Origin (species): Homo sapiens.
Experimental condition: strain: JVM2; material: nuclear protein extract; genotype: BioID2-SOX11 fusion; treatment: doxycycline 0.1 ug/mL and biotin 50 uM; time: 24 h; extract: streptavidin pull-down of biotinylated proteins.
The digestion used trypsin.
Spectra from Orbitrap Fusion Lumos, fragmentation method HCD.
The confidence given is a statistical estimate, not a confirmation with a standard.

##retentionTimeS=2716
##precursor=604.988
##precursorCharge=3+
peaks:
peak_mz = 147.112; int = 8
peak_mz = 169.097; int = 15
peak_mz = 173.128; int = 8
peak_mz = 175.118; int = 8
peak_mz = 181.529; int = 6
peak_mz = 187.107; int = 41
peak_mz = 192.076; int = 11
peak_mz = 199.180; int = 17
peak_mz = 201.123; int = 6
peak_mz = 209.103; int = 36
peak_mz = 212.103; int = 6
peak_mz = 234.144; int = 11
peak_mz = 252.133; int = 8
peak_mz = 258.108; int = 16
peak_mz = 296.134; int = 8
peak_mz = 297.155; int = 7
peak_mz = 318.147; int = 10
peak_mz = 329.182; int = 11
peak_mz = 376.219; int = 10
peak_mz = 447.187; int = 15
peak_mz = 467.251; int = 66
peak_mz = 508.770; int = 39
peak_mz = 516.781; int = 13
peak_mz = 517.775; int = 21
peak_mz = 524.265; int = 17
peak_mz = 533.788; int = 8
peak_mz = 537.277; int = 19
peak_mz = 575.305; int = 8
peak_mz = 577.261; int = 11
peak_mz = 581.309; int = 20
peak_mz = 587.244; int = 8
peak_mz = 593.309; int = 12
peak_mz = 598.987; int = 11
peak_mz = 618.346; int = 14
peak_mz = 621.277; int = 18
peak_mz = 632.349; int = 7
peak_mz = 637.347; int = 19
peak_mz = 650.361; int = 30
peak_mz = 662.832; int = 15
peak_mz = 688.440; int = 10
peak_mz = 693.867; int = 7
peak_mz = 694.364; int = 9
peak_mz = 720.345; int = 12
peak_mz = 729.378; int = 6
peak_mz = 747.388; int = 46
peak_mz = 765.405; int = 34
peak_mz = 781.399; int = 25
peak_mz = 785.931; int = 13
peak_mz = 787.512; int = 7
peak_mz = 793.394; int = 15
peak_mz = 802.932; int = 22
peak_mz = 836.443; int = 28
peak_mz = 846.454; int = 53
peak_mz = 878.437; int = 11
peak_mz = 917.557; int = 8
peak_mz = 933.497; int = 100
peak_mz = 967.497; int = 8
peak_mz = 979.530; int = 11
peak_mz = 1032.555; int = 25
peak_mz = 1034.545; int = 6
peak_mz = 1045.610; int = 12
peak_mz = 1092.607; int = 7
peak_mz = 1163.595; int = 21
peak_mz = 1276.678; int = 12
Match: AHSIQIMK(cm)VEEIAASK
Chance of being right: 0.75
Could also be: other, probability 0.25
Precursor neutral mass: 1811.942 Da
Marked peaks: y1+ +K (147.112), y2+ +S (234.144), y4+ +AA (376.219), y6+ +EI (618.346), y7+ +E (747.388), y8+ +V (846.454), y9+ +K(cm) (1032.555), y9++ (516.781), y10+ +M (1163.595), y11+ +I (1276.678), y14++ +SIQ (802.932), y15+++ +H (581.309), b2+ +AH (209.103), b3+ +S (296.134), b5+ +IQ (537.277), b6+ +I (650.361), b7+ +M (781.399), b8+ +K(cm) (967.497), b9++ +V (533.788), b11++ +EE (662.832), y7-H2O+ (729.378), y12-H2O++ (693.867), y12-NH3++ (694.364), b6-H2O+ (632.349), parent-H2O+++ (598.987), int. SIQ (329.182)